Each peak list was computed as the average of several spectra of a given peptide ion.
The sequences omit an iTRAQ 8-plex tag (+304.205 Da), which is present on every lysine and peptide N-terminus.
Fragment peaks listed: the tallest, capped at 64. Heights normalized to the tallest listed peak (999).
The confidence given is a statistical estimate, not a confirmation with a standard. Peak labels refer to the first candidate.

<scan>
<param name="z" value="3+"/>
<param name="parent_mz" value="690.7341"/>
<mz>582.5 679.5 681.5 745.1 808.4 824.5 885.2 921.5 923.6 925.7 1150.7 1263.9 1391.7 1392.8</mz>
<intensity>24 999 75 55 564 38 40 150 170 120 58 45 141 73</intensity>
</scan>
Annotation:
y3	679.5
y4	808.4
y5	921.5
b10	1391.7
b10 isotope	1392.8
b11²⁺	745.1
y2	582.5
Peptide call: GYANLVNLIEPMK (good)
Chemical formula: C80[13C]14H156N22[15N]2O25S

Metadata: The sample material stems from Arabidopsis thaliana. Fragmentation: CID. Expect fragment mass errors of up to 0.5 m/z.